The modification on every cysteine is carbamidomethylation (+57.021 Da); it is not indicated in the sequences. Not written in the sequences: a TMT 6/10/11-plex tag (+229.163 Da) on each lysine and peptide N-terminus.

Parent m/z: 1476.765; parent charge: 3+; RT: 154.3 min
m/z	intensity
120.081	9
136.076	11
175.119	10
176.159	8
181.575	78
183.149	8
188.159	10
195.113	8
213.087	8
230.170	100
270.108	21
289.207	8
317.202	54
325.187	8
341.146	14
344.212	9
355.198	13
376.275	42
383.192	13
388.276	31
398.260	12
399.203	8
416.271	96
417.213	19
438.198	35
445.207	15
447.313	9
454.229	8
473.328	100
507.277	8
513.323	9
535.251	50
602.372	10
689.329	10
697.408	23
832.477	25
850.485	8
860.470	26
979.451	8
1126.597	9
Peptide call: SVPPSYPPPQDPLNQGQYLVPDGIAQSQVFEFTEPK
Reliability: fairly high, 90%
Runners-up: none
Calculated monoisotopic mass: 4427.2731 Da
Matched intensity: 79%
Bonds covered: 10 of 35
Protein match: Rho guanine nucleotide exchange factor 9 (Arhgef9, Q3UTH8)
Organism: Mus musculus
Neutral mass: 4427.273 Da
Assigned peaks: 120.08 is imm(F) | 136.08 is imm(Y) | 195.11 is internal-PP | 213.09 is internal-DP | 230.17 is cleaved tag | 270.11 is internal-PDG | 289.21 is a_1 | 317.20 is b_1 | 325.19 is internal-PLN | 341.15 is internal-PQD | 376.28 is y_1 | 383.19 is internal-PDGI | 388.28 is a_2 | 398.26 is b_2-H2O | 416.27 is b_2 | 438.20 is internal-PPQD | 445.21 is internal-PPSY | 454.23 is internal-QDPL | 473.33 is y_2 | 513.32 is b_3 | 535.25 is internal-PPPQD | 602.37 is y_3 | 697.41 is b_5 | 832.48 is y_5-H2O | 850.49 is y_5 | 860.47 is b_6 | 1126.60 is y_7

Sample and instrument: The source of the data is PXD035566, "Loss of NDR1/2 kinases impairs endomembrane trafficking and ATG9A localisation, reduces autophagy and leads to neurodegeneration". The origin of the sample is Mus musculus. Experimental condition: strain: C57BL/6J background; material: hippocampus; time: postnatal day 20; extract: total proteome (phospho-enrichment flow-through), high-pH reversed-phase fraction; tmt mix: 5 control and 5 Ndr1/2 double knockout hippocampi; fraction: high-pH fraction 4. The protein sample was treated with trypsin for digestion. The peptide ions were fragmented by HCD; the mass spectrometer was Orbitrap Eclipse.